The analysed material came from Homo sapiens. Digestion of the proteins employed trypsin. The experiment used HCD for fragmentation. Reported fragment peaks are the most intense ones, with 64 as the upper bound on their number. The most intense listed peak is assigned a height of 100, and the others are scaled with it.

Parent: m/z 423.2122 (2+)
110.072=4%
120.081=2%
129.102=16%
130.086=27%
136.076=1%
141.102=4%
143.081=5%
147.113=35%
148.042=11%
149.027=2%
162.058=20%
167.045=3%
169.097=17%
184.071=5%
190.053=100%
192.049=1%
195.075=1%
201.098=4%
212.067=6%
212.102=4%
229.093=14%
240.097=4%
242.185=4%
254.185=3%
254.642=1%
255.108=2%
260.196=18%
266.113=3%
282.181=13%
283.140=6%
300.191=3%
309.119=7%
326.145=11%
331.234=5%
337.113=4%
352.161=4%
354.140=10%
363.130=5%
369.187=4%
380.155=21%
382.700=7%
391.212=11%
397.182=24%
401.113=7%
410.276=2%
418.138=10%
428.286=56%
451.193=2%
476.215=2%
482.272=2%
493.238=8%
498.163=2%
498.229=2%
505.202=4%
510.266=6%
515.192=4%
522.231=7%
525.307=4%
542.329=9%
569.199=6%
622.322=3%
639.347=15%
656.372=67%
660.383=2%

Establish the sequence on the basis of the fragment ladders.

Since the precursor at m/z 423.2122 has charge 2+, its neutral mass is 844.410 Da.

The y ladder begins at 19.018 (water plus a proton) and is read from the C-terminus:
y1 147.113: +128.095 = K
y2 260.196: +113.083 = L/I
y3 331.234: +71.038 = A
y4 428.286: +97.052 = P
y5 542.329: +114.043 = N
y6 656.372: +114.043 = N
Delta (MH+ - last y): 189.05 = M(+15.99) with the terminal +42.01

Reading the b ions from the N-terminus, with a proton (1.007) as the start:
b1 190.053: +189.046 = M(+15.99) with the terminal +42.01
b3 418.138: +228.085 = a gap that may be M + P, or N + N (this step gives no order)
b4 515.192: +97.054 = P
Last b -> MH+ - H2O (whole peptide): 312.21 = perhaps R + R

The spectrum is assigned to [+42.0106]-M[+15.9949]NNPAIK, calculated mass 844.411 Da. These steps cannot tell L from I.

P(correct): 99%
Ion assignments:
* 147.113 = y1
* 260.196 = y2
* 331.234 = y3
* 428.286 = y4
* 542.329 = y5
* 656.372 = y6
* 190.053 = b1
* 418.138 = b3
* 515.192 = b4
* 129.102 = y1-H2O
* 130.086 = y1-NH3
* 242.185 = y2-H2O
* 410.276 = y4-H2O
* 525.307 = y5-NH3
* 639.347 = y6-NH3
* 240.097 = b2-CH4SO
* 354.140 = b3-CH4SO
* 401.113 = b3-NH3
* 451.193 = b4-CH4SO
* 498.163 = b4-NH3
* 522.231 = b5-CH4SO
* 569.199 = b5-NH3
* 162.058 = a1
* 391.212 = prec-CH4SO++
* 141.102 = internal PA-CO
* 169.097 = internal PA
* 201.098 = internal NN-CO
* 212.102 = internal NP
* 229.093 = internal NN
* 282.181 = internal PAI
* 283.140 = internal NPA
* 326.145 = internal NNP
* 397.182 = internal NNPA